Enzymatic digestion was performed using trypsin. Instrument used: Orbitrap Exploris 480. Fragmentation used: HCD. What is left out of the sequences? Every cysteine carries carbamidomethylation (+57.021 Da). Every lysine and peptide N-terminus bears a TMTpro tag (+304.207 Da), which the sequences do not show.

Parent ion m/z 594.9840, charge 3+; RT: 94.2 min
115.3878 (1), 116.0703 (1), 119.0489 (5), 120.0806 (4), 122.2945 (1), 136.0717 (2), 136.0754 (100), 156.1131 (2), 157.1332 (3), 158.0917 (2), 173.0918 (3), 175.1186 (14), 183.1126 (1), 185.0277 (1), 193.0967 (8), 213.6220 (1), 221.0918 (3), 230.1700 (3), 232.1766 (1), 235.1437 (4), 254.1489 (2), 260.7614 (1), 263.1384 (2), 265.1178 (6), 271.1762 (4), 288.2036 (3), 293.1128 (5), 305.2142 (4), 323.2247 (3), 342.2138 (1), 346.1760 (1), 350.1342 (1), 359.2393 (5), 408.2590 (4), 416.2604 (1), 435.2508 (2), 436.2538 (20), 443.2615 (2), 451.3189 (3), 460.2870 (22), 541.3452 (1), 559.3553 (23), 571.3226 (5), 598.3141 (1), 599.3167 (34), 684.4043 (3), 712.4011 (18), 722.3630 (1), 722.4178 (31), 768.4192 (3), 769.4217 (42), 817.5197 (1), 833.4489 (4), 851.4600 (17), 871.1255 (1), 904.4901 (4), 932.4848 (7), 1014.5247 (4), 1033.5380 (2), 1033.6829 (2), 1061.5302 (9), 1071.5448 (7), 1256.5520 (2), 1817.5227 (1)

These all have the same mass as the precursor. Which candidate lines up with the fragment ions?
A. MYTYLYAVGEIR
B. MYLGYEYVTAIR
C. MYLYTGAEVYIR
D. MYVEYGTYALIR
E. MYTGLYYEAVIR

The answer is B, MYLGYEYVTAIR. Totals of matched b and y ions: 4 for A, 15 for B, 7 for C, 4 for D and 5 for E.

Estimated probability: 0.99
Ion assignments: 136.08 = imm. Y, 158.09 = y1-NH3, 173.09 = int(TA), 175.12 = y1, 193.10 = int(GY-CO), 221.09 = int(GY), 235.14 = int(YV-CO), 263.14 = int(YV), 265.12 = int(YE-CO), 271.18 = y2-NH3, 288.20 = y2, 293.11 = int(YE), 305.21 = tag ion, 342.21 = y3-NH3, 350.13 = int(GYE), 359.24 = y3, 408.26 = a1, 436.25 = b1, 443.26 = y4-NH3, 460.29 = y4, 541.35 = y5-H2O, 559.36 = y5, 571.32 = a2, 599.32 = b2, 684.40 = a3, 712.40 = b3, 722.42 = y6, 769.42 = b4, 833.45 = y7-H2O, 851.46 = y7, 904.49 = a5, 932.48 = b5, 1014.52 = y8, 1033.54 = a6, 1061.53 = b6, 1071.54 = y9